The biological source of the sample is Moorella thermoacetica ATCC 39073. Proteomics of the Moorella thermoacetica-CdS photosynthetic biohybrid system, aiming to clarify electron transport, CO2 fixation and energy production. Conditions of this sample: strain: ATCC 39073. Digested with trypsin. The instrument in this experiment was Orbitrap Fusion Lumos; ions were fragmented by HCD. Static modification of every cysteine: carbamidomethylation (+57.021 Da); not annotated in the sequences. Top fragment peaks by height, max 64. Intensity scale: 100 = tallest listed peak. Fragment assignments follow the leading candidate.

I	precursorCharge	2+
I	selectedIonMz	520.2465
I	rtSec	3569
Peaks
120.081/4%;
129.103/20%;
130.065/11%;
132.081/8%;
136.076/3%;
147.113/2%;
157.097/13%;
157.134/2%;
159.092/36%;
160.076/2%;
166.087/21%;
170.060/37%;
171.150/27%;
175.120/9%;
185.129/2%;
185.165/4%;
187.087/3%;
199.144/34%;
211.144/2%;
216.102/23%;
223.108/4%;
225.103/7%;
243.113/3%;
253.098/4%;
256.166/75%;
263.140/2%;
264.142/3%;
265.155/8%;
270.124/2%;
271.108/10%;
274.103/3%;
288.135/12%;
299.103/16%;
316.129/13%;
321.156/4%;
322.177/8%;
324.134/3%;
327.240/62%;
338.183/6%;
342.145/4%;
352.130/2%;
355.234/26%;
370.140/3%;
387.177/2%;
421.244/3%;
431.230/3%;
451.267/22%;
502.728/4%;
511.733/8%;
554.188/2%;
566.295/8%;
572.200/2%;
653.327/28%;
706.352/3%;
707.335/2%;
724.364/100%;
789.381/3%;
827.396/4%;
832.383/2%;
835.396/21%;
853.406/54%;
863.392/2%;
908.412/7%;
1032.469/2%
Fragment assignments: 175.120 y1 +R, 338.183 y2 +Y, 451.267 y3 +L, 566.295 y4 +D, 653.327 y5 +S, 724.364 y6 +A, 853.406 y7 +E, 316.129 b2 +WE, 321.156 y2-NH3, 706.352 y6-H2O, 707.335 y6-NH3, 835.396 y7-H2O, 288.135 a2, 511.733 p-NH3++, 274.103 internal ASD, 136.076 imm(Y), 159.092 imm(W)
Possible sequences: {"WEASDLYR": "high"}
Molecular formula: C47H66N12O15; Calculated mass: 1038.4771 Da; Mass error: +1.3 ppm; Matched intensity: 41%; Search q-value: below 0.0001